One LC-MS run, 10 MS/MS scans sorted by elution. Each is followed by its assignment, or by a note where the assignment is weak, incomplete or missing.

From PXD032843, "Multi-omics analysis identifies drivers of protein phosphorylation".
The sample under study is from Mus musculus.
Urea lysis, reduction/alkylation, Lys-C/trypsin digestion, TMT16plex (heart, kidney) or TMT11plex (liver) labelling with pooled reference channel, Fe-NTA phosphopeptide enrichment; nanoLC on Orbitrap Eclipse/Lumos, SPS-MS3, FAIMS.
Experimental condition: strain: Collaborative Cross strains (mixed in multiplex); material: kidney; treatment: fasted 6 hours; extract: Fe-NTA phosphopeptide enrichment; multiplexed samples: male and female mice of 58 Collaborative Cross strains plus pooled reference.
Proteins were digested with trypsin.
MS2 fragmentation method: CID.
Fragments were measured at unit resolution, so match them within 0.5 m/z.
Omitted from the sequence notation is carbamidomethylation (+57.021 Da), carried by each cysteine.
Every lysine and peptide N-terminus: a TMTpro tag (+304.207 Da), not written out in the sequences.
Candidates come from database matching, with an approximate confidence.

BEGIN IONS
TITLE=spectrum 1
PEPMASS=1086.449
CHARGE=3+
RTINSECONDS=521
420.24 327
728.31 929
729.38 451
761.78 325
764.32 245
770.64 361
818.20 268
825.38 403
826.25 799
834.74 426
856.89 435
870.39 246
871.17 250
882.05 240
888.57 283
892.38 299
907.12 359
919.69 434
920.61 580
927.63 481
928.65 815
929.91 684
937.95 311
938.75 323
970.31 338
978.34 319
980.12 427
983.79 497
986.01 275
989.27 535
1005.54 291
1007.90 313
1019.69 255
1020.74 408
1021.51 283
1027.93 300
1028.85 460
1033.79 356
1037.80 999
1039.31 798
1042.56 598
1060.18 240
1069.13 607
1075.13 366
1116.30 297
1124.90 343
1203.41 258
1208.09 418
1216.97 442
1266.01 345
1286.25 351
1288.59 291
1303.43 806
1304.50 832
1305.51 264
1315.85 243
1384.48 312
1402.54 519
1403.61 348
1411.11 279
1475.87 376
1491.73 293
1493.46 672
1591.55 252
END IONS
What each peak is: 728.31 is y6, 1303.43 is y12, 1402.54 is y13 +V, 770.64 is y14^2 +H, 834.74 is y15^2 +Q, 927.63 is y17^2 +AD, 420.24 is b1 +D, 764.32 is b4 +QSE, 892.38 is b5 +Q, 978.34 is b14^2, 1028.85 is b15^2 +T, 1208.09 is b19^2, 928.65 is b13^2 or b14-98^2, 1019.69 is y19-98^2 or b15-18^2, 729.38 is y6+i, 1403.61 is y13+i
Leading candidate: DQSEQETS[+79.9663]DADQHVTSNASDSESSYR (65%); else DQSEQET[+79.9663]SDADQHVTSNASDSESSYR (25%)
Same sequence; the site is what is uncertain.

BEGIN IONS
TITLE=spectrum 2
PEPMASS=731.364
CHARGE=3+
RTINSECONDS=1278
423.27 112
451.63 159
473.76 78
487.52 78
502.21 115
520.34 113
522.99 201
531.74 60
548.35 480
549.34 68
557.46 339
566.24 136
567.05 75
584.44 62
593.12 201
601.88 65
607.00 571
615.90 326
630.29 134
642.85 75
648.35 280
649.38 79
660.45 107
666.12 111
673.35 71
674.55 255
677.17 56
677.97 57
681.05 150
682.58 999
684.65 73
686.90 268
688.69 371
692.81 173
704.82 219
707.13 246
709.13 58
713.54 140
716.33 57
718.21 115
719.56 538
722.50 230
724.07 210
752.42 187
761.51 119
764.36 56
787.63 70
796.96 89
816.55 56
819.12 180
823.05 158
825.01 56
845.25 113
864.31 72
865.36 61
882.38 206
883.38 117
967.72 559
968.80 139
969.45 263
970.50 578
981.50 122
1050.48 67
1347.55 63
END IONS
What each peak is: 520.34 is y6, 648.35 is y8 +GA, 719.56 is y9 +A, 882.38 is y10 +Y, 981.50 is y11 +V, 487.52 is b7^2, 522.99 is b8^2 +A, 502.21 is y6-18, 630.29 is y8-18, 1050.48 is y12-98, 557.46 is b9-98^2, 607.00 is b10-98^2, 688.69 is b11-98^2, 752.42 is b13-98^2, 816.55 is b15-98^2, 845.25 is b16-98^2, 724.07 is b12-98^2 or y16-18^2, 649.38 is y8+i, 883.38 is y10+i
Leading candidate: VRPASSAAS[+79.9663]VYAGAGGSGSR (99%)
Modifications: phosphorylation on S9

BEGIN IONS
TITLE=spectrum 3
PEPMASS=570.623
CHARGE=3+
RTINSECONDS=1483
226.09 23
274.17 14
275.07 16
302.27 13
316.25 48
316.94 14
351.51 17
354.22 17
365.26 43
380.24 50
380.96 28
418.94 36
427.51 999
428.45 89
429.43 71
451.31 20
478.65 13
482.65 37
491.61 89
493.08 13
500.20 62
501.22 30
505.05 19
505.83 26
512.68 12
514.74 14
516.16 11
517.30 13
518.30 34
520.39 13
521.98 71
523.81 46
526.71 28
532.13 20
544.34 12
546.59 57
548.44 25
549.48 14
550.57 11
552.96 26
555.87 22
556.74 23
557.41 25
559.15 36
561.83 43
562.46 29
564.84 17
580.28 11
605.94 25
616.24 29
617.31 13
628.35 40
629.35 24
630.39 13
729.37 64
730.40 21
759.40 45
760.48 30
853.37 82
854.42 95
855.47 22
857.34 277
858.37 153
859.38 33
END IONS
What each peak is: 500.20 is y4, 628.35 is y6 +GA, 853.37 is y8 +PQ, 427.51 is y8^2, 491.61 is y9^2 +Q, 559.15 is b2 +S[+79.9663]S, 616.24 is b3 +G, 729.37 is b4 +L, 857.34 is b5 +Q, 518.30 is b3-98, 556.74 is b9-98^2, 617.31 is b3+i, 730.40 is b4+i, 858.37 is b5+i
Leading candidate: S[+79.9663]SGLQPQGAPEVR (55%); else SS[+79.9663]GLQPQGAPEVR (40%)
Same sequence; the site is what is uncertain.

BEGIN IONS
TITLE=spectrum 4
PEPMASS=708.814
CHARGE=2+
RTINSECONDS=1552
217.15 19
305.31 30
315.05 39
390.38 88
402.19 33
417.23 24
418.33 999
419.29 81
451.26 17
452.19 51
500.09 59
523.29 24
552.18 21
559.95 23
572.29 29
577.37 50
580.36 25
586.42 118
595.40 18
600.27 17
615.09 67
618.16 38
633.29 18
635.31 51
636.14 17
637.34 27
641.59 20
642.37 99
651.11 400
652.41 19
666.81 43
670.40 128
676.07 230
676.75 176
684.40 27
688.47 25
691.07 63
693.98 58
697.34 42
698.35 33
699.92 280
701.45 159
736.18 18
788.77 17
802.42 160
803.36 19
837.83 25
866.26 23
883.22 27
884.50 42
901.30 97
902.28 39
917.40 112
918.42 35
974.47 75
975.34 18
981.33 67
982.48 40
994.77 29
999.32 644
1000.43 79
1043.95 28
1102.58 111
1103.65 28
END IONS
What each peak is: 315.05 is y2 +S[+79.9663]E, 500.09 is y4 +GQ, 615.09 is y5 +D, 999.32 is y9, 418.33 is b1 +L, 572.29 is b3 +PG, 701.45 is b4 +E, 802.42 is b5 +T, 917.40 is b6 +D, 974.47 is b7 +G, 1102.58 is b8 +Q, 217.15 is y2-98, 402.19 is y4-98, 618.16 is y6-98, 901.30 is y9-98, 981.33 is y9-18, 684.40 is b4-17, 390.38 is a1, 699.92 is p-18^2, 419.29 is b1+i, 803.36 is b5+i, 918.42 is b6+i, 975.34 is b7+i, 982.48 is y9-18+i, 1000.43 is y9+i, 1103.65 is b8+i
Leading candidate: LPGETDGQS[+79.9663]E (99%)
Modifications: phosphorylation on S9

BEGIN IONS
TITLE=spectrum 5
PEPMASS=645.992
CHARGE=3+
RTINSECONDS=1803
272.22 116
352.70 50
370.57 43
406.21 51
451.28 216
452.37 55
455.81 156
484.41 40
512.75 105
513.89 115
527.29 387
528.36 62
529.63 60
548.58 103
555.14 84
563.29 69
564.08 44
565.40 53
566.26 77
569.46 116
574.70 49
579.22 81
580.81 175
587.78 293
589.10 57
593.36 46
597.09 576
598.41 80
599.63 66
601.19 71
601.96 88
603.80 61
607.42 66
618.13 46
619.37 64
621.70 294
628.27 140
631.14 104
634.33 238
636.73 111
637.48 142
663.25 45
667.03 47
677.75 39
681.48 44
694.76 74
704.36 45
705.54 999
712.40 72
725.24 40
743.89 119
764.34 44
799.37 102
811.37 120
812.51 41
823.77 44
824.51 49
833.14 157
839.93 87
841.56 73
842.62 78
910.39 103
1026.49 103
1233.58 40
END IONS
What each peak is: 272.22 is y2 +PR, 527.29 is y5 +PGT, 598.41 is y6 +A, 712.40 is y7 +N, 799.37 is y8 +S, 1026.49 is y11 +GGL, 513.89 is y11^2, 563.29 is y12^2 +V, 811.37 is b5, 910.39 is b6 +V, 455.81 is b6^2, 512.75 is b8^2 +GG, 569.46 is b9^2 +L, 705.54 is b12^2 +SNA, 833.14 is b15^2 +PGT, 603.80 is b10-18^2, 528.36 is y5+i
Leading candidate: NS[+79.9663]PGAVGGLSNAPGTPR (90%)
Modifications: phosphorylation on S2

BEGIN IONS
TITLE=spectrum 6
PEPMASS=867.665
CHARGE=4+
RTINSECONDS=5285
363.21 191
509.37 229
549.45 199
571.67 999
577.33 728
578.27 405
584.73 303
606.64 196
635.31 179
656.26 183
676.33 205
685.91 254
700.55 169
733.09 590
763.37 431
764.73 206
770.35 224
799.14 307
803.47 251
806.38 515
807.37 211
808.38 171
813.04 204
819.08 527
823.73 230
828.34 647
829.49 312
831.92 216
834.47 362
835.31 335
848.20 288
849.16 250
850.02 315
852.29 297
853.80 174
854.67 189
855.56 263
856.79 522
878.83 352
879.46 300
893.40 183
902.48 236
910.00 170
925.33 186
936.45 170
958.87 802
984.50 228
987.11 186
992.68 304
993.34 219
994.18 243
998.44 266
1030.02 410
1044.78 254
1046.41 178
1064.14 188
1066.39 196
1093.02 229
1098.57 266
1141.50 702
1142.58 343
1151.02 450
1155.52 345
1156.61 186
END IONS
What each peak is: 828.34 is y7, 1141.50 is y10 +PSE, 799.14 is y14^2, 856.79 is y15^2 +D, 803.47 is b5, 1064.14 is b16^2, 1098.57 is b17-18^2, 829.49 is y7+i, 1142.58 is y10+i
Leading candidate: ATTPQLT[+79.9663]DVSEDLDQQSLPSEPEEALNR (40%); else ATTPQLTDVS[+79.9663]EDLDQQSLPSEPEEALNR (35%); else ATT[+79.9663]PQLTDVSEDLDQQSLPSEPEEALNR (10%); else something else (15%)
Same sequence; the site is what is uncertain.

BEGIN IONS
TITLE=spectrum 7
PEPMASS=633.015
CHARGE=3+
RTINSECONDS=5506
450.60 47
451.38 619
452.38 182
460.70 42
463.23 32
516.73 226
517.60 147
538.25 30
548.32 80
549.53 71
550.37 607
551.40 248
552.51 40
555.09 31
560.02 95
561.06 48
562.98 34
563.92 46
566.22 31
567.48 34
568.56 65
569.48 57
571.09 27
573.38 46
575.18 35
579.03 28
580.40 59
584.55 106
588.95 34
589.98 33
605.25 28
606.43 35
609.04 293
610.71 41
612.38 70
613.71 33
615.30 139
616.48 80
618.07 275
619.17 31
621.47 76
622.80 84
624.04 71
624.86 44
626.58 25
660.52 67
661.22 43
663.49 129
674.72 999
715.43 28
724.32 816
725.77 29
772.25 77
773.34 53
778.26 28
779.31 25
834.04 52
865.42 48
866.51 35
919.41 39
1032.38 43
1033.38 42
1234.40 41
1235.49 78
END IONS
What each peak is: 451.38 is y1 +K, 550.37 is y2 +V, 663.49 is y3 +I, 919.41 is b6, 516.73 is b7^2 +I, 618.07 is b9^2 +SD, 724.32 is b11^2 +IV, 609.04 is b9-18^2, 674.72 is b10^2 or b11-98^2, 452.38 is y1+i, 551.40 is y2+i
Leading candidate: SGS[+79.9663]GVFISDIVK (60%); else S[+79.9663]GSGVFISDIVK (40%)
Same sequence; the site is what is uncertain.

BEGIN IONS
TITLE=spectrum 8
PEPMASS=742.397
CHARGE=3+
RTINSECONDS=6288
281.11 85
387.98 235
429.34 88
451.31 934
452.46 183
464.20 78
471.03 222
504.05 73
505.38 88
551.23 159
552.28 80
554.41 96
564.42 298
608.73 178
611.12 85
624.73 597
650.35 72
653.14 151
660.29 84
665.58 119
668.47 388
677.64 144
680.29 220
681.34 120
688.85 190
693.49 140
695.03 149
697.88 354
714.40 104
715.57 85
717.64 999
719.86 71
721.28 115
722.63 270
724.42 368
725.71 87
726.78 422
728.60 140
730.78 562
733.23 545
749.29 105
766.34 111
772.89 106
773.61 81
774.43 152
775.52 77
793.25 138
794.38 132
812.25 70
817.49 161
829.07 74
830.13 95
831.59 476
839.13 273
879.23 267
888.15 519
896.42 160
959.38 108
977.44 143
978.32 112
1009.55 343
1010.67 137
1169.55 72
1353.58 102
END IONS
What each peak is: 451.31 is y1 +K, 564.42 is y2 +L, 774.43 is y4 +PL, 387.98 is y4^2, 608.73 is y7^2 +CTT[+79.9663], 665.58 is y8^2 +I, 650.35 is b3 +DTE, 749.29 is b4 +V, 896.42 is b5 +F, 1009.55 is b6 +I, 505.38 is b6^2, 1169.55 is b7 +C, 726.78 is b9^2 +TT[+79.9663], 831.59 is b11^2 +PL, 888.15 is b12^2 +L, 429.34 is y5-98^2, 1353.58 is b9-98, 717.64 is b9-18^2, 839.13 is b12-98^2, 677.64 is y3 or b9-98^2, 452.46 is y1+i, 775.52 is y4+i, 1010.67 is b6+i
Leading candidate: DTEVFICTT[+79.9663]PLLK (80%); else DTEVFICT[+79.9663]TPLLK (15%)
Same sequence; the site is what is uncertain.

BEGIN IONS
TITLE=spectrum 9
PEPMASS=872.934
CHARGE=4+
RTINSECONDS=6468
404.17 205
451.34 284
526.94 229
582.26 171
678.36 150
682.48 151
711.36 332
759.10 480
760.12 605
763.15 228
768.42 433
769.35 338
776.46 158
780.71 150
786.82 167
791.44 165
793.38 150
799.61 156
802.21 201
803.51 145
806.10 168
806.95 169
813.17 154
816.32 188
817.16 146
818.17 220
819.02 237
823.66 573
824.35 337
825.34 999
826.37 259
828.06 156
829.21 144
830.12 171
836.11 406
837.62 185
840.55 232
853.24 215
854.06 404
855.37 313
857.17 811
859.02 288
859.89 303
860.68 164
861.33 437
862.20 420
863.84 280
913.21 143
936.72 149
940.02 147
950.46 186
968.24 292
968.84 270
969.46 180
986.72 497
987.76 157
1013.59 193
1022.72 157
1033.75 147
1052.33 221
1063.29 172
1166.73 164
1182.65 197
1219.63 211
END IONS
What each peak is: 451.34 is y1 +K, 582.26 is y2 +M, 711.36 is y3 +E, 824.35 is y4 +L, 823.66 is y12^2, 404.17 is b1 +V, 986.72 is b16^2, 768.42 is b5-98, 855.37 is b6-98, 526.94 is y6^2 or b7^2, 682.48 is b3 or y9^2, 1052.33 is b7 or y6, 1063.29 is b19-98^2 or b18^2
Leading candidate: VPT[+79.9663]PSSVTSAETSSQQPGPDVPMLEMK (15%); else VPTPSS[+79.9663]VTSAETSSQQPGPDVPMLEMK (15%); else VPTPSSVTS[+79.9663]AETSSQQPGPDVPMLEMK (15%); else VPTPSSVTSAETS[+79.9663]SQQPGPDVPMLEMK (15%); else something else (40%)
Same sequence; the site is what is uncertain.

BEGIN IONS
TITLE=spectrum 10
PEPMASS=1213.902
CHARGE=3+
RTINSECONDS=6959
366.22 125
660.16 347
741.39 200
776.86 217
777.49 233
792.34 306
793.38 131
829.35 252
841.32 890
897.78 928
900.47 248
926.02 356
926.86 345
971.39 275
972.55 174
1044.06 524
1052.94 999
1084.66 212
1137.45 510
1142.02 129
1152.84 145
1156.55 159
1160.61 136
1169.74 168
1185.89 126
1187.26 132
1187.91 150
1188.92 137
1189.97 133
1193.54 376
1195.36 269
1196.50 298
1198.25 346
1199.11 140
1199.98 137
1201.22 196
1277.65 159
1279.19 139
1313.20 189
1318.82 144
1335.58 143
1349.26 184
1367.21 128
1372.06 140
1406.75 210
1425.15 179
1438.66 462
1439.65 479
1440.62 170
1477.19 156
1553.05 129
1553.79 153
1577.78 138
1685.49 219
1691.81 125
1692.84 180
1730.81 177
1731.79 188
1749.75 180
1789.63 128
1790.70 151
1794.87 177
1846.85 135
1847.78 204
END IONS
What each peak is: 829.35 is y9, 900.47 is y10 +A, 971.39 is y11 +A, 1084.66 is y12 +L, 1438.66 is y15 +PEQ, 1692.84 is y17 +SS[+79.9663], 1789.63 is y18 +P, 1846.85 is y19 +G, 792.34 is b5, 660.16 is b9^2, 741.39 is b10^2 +Y, 776.86 is b11^2 +A, 841.32 is b12^2 +Q, 897.78 is b13^2 +L, 926.02 is b14^2 +G, 1335.58 is b21^2, 1691.81 is y18-98, 1052.94 is b17-98^2, 793.38 is b5+i, 972.55 is y11+i, 1439.65 is y15+i, 1790.70 is y18+i
Leading candidate: DSLGDFIEHYAQLGPSS[+79.9663]PEQLAAGAEEGGGPR (80%); else DSLGDFIEHYAQLGPS[+79.9663]SPEQLAAGAEEGGGPR (10%)
Same sequence; the site is what is uncertain.